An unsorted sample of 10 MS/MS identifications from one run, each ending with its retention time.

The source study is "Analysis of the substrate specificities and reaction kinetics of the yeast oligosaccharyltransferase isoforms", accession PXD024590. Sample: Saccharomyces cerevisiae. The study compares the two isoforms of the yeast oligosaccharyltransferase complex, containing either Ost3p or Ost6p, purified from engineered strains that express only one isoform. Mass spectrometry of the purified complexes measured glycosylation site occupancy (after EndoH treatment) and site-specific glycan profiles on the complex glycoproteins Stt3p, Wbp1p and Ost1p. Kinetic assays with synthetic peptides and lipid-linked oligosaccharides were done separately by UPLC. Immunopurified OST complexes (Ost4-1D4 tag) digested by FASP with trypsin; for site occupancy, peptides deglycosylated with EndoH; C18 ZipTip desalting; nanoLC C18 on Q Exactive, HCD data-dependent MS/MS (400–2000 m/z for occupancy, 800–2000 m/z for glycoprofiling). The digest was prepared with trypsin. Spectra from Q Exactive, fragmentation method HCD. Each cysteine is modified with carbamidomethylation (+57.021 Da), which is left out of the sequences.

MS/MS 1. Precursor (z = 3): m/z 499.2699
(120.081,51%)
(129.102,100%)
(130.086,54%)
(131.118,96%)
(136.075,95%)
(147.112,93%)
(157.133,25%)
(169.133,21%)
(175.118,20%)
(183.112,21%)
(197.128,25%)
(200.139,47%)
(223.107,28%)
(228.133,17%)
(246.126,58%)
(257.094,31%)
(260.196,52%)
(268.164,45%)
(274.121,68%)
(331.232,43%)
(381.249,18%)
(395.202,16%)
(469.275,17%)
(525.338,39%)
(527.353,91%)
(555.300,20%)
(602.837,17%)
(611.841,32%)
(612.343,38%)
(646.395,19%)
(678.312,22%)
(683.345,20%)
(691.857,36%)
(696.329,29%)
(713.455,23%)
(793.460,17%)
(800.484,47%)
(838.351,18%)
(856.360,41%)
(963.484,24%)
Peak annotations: y(1)-H2O = 129.102, y(1) = 147.112, y(5) = 527.353, b(2) = 274.121, a(2) = 246.126, y(1)-NH3 = 130.086, y(2) = 260.196, y(8) = 800.484, internal PVA = 268.164, y(3) = 331.232, y(12) 2+ 13C = 612.343, y(13) 2+ = 691.857, y(12) 2+ = 611.841, internal VP = 197.128, y(7) = 713.455, internal VP-CO = 169.133, y(13)-NH3 2+ = 683.345, y(11) 2+ = 555.300, internal PVAL = 381.249, y(9) 2+ = 469.275, y(12)-H2O 2+ = 602.837
Candidate: LCLGDHSSVPVALK
How sure: confident, 99%
Recorded at 51.0 min

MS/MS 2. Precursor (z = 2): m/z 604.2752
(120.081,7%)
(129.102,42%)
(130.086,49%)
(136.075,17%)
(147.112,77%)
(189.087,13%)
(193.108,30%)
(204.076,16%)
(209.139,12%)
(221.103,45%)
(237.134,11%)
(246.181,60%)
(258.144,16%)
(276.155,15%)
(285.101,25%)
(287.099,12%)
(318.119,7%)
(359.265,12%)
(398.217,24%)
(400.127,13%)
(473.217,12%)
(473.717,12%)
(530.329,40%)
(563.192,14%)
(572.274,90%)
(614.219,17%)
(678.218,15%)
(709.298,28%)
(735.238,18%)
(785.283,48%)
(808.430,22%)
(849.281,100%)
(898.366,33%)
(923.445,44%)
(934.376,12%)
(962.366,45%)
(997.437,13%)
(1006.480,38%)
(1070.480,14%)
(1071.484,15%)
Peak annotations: b(7) = 849.281, precursor-CH4SO 2+ = 572.274, y(1) = 147.112, y(2) = 246.181, y(1)-NH3 = 130.086, b(7)-CH4SO = 785.283, b(2)-CH4SO = 221.103, b(8) = 962.366, y(8) = 923.445, y(1)-H2O = 129.102, y(5) = 530.329, y(9)-CH4SO = 1006.480, b(8)-CH4SO = 898.366, b(2) = 285.101, b(6) = 735.238, b(5)-CH4SO = 614.219, Y immonium = 136.075, b(5) = 678.218, y(9) 13C = 1071.484, y(9) = 1070.480, b(4) = 563.192, b(3) = 400.127, b(9)-CH4SO = 997.437, a(8) = 934.376, y(3) = 359.265, internal DGN = 287.099
Candidate: HM[+15.9949]DYDGNIVK
How sure: confident, 99%
Recorded at 19.6 min

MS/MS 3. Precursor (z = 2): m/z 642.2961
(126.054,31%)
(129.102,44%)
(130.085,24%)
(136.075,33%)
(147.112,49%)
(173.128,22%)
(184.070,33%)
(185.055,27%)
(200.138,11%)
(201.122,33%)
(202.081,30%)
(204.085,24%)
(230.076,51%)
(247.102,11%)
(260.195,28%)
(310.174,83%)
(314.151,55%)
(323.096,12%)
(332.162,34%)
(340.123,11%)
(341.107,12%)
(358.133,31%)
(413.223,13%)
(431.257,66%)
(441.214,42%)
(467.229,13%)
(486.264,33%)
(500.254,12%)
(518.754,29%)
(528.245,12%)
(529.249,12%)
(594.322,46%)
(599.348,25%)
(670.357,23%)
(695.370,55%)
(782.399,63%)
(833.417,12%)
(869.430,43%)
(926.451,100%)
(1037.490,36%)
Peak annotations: y(9) = 926.451, y(4) = 431.257, y(7) = 782.399, y(6) = 695.370, b(2) = 230.076, y(1) = 147.112, y(5) = 594.322, y(1)-H2O = 129.102, y(8) = 869.430, y(10)-NH3 = 1037.490, Y immonium = 136.075, b(3) = 358.133, a(2) = 202.081, y(10)-H2O 2+ = 518.754, y(2) = 260.195, y(1)-NH3 = 130.085, b(3)-NH3 = 341.107, b(3)-H2O = 340.123
Candidate: NDQGSSTYGNLK
How sure: confident, 99%
Recorded at 20.7 min

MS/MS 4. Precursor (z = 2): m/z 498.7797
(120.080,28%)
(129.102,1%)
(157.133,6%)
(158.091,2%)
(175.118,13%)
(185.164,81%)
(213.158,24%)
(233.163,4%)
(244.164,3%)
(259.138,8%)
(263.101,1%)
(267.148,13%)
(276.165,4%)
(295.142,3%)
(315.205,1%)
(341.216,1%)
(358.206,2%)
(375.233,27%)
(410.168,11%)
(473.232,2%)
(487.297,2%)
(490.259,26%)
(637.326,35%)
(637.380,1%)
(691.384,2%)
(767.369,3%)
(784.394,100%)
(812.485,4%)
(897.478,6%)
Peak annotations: y(6) = 784.394, a(2) = 185.164, y(5) = 637.326, F immonium = 120.080, y(3) = 375.233, y(4) = 490.259, b(2) = 213.158, y(1) = 175.118, internal FF-CO = 267.148, internal FFD = 410.168, y(2)-NH3 = 259.138, y(7) = 897.478, y(2) = 276.165, y(6)-NH3 = 767.369, internal FF = 295.142, y(3)-NH3 = 358.206, y(1)-NH3 = 158.091, y(4)-NH3 = 473.232, internal FD = 263.101
Candidate: VIFFDVTR
How sure: confident, 99%
Recorded at 71.3 min

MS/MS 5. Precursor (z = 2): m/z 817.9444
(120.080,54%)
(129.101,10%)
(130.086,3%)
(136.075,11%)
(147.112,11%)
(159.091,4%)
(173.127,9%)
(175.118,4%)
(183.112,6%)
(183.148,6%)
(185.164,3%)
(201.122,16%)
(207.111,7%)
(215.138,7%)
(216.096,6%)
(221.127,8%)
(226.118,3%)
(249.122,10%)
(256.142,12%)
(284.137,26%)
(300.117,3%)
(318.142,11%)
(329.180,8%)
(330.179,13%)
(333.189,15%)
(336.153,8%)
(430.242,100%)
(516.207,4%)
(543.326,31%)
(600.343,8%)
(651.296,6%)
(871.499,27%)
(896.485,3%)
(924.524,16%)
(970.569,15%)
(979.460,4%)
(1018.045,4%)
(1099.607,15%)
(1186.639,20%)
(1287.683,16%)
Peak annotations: y(3) = 430.242, F immonium = 120.080, y(4) = 543.326, y(7) = 871.499, internal PW = 284.137, y(10) = 1186.639, b(2) = 201.122, y(11) = 1287.683, y(8) = 970.569, y(9) = 1099.607, y(2) = 333.189, b(3)-H2O = 330.179, internal PW-CO = 256.142, y(1) = 147.112, internal SFT-H2O = 318.142, y(1)-H2O = 129.101, internal FT = 249.122, a(2) = 173.127, internal SFT = 336.153, internal SQI = 329.180, internal FT-CO = 221.127, b(2)-H2O = 183.112, internal SQ = 216.096, W immonium = 159.091, b(9) = 979.460, y(1)-NH3 = 130.086
Candidate: ISFTSEVSQILPWK
How sure: confident, 99%
Recorded at 92.3 min

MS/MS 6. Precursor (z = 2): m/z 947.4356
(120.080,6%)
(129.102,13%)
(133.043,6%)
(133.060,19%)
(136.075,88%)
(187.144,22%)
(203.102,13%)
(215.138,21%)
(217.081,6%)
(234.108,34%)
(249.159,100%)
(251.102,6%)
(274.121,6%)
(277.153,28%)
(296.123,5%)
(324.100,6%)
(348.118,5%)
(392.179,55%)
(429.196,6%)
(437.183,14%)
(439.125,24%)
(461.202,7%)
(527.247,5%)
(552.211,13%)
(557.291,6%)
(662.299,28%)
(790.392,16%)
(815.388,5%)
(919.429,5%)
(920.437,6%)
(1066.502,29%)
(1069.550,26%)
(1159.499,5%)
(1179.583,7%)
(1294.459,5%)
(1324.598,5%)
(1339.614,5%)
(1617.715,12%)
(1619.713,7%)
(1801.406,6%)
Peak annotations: a(2) = 249.159, Y immonium = 136.075, b(3) = 392.179, y(2) = 234.108, y(9) = 1066.502, b(2) = 277.153, y(6) = 662.299, internal DYC = 439.125, y(1) = 133.060, y(7) = 790.392, internal YCL = 437.183, internal TT = 203.102, internal IDYC = 552.211, y(13) = 1617.715, y(10) = 1179.583, internal CL = 274.121, F immonium = 120.080, internal YC = 324.100, C(cam) immonium = 133.043, y(2)-NH3 = 217.081, internal PTET = 429.196, y(8) = 919.429, y(11) = 1339.614
Candidate: YIDYCLFEKPTETTN
How sure: confident, 99%
Recorded at 71.6 min

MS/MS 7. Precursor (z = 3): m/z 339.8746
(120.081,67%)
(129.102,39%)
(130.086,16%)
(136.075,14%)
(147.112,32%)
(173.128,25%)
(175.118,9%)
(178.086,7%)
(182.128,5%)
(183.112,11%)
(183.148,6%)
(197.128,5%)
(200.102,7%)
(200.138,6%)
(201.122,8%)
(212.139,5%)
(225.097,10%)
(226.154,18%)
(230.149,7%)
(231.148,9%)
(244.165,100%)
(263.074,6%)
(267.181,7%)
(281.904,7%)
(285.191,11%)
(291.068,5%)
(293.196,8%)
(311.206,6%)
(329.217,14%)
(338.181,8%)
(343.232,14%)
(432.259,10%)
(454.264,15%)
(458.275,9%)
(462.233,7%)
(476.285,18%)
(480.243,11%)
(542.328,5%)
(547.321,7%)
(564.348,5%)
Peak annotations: y(2) = 244.165, F immonium = 120.081, y(1)-H2O = 129.102, y(1) = 147.112, internal TV-CO = 173.128, y(2)-H2O = 226.154, b(4) = 476.285, y(1)-NH3 = 130.086, y(4)-NH3 = 454.264, b(3) = 329.217, y(3) = 343.232, internal TV-H2O = 183.112, b(4)-H2O = 458.275, internal TV = 201.122, b(2) = 230.149, internal AQ = 200.102, b(5) = 547.321, b(3)-H2O = 311.206, y(5) = 542.328, b(2)-H2O = 212.139, internal VP = 197.128
Candidate: KTVFAQVPK
How sure: confident, 99%
Recorded at 23.6 min

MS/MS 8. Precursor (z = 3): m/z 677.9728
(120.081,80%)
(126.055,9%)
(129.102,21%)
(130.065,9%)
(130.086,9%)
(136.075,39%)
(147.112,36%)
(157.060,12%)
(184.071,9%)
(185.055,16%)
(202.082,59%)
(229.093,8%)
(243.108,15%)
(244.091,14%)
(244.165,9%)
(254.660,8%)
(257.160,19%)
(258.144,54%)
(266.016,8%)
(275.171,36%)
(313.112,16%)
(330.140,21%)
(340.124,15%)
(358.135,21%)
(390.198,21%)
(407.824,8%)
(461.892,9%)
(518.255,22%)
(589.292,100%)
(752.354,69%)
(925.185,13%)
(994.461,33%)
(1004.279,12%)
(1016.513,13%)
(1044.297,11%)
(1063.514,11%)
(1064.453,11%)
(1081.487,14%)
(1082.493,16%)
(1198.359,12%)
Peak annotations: y(5) = 589.292, F immonium = 120.081, y(6) = 752.354, b(2) = 202.082, y(2)-NH3 = 258.144, Y immonium = 136.075, y(1) = 147.112, y(2) = 275.171, y(8) = 994.461, y(4) = 518.255, y(3) = 390.198, y(1)-H2O = 129.102, b(4)-H2O = 358.135, internal TNN = 330.140, y(2)-H2O = 257.160, y(9) 13C = 1082.493, b(2)-NH3 = 185.055, internal NQ = 243.108, y(9) = 1081.487, internal QD = 244.091, y(9)-NH3 = 1064.453, b(2)-H2O = 184.071, y(1)-NH3 = 130.086, internal NN = 229.093
Candidate: SNSSVTNNFSNQYAQDQK
How sure: confident, 99%
Recorded at 36.2 min

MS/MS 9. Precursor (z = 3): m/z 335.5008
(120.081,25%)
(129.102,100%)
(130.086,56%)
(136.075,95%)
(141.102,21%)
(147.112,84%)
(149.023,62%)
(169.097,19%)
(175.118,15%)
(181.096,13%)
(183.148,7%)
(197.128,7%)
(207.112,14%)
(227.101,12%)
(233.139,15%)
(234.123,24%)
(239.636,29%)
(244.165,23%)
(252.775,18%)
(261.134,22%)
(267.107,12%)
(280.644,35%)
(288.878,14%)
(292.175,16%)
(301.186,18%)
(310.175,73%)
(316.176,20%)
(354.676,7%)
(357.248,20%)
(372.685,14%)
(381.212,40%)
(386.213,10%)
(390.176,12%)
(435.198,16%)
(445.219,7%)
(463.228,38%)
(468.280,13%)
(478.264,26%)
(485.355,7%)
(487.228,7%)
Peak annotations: y(1)-H2O = 129.102, Y immonium = 136.075, y(1) = 147.112, y(2) = 310.175, y(1)-NH3 = 130.086, y(3) = 381.212, b(4)-CH4SO = 463.228, y(4) 2+ = 239.636, y(4) = 478.264, internal HEPA = 435.198, y(6) 2+ = 372.685, b(2)-CH4SO = 197.128
Candidate: M[+15.9949]IHEPAYK
How sure: confident, 99%
Recorded at 13.2 min

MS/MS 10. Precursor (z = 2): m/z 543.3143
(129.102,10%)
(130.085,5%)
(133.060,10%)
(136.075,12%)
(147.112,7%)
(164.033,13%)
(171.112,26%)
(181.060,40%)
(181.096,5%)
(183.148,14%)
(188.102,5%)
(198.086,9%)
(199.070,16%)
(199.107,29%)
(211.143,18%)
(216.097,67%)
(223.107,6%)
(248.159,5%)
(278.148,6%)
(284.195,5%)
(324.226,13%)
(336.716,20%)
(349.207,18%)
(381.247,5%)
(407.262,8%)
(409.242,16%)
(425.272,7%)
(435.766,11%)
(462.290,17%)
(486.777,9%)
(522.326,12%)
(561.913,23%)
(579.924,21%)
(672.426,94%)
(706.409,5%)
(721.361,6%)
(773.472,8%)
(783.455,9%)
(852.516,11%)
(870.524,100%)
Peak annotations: y(8) = 870.524, y(6) = 672.426, b(2) = 216.097, internal PT = 199.107, internal PT-CO = 171.112, y(6) 2+ = 336.716, internal PI = 211.143, y(3) = 349.207, y(4) = 462.290, internal PTPI = 409.242, b(2)-NH3 = 199.070, internal PI-CO = 183.148, internal PII = 324.226, internal PTPII = 522.326, y(8)-H2O = 852.516, y(8) 2+ = 435.766, y(1)-H2O = 129.102, b(2)-H2O = 198.086, y(7) = 773.472, internal TPII = 425.272, y(1) = 147.112, y(1)-NH3 = 130.085, y(2) = 248.159, internal PT-H2O = 181.096, a(2) = 188.102
Candidate: SQPTPIITTK
How sure: confident, 99%
Recorded at 30.7 min